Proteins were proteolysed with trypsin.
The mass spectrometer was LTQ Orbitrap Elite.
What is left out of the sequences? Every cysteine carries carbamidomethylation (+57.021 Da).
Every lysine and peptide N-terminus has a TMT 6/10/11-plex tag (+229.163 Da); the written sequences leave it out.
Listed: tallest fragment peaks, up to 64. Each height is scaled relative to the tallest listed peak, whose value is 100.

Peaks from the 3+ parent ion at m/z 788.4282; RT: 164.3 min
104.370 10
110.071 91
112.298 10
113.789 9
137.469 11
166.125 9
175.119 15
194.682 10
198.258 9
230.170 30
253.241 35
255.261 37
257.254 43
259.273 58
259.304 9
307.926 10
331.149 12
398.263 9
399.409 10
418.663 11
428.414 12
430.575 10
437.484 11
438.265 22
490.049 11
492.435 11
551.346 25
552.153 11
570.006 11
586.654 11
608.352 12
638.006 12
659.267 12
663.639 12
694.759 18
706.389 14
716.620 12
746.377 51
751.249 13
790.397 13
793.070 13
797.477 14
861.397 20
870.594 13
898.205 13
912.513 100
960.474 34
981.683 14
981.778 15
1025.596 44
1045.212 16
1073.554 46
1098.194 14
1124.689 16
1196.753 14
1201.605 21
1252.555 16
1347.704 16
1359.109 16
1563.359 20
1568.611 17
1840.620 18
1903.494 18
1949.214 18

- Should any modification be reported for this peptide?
  No, there is none to report.

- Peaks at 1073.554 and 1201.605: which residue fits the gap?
  The step is 128.051; glutamine (Q) has residue mass 128.059 and matches it.

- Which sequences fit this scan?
  - AHLVFDIHQIVDGIQESGR - very high, 99%

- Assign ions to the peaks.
  175.119 y(1), 746.377 y(7), 861.397 y(8), 960.474 y(9), 1073.554 y(10), 1201.605 y(11), 438.265 b(2), 551.346 b(3), 797.477 b(5), 912.513 b(6), 1025.596 b(7), 110.071 Imm-H, 230.170 cleaved tag

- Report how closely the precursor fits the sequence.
  Calculated m/z 788.4272 implies an error of +1.3 ppm.

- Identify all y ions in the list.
  y1, y7, y8, y9, y10 and y11.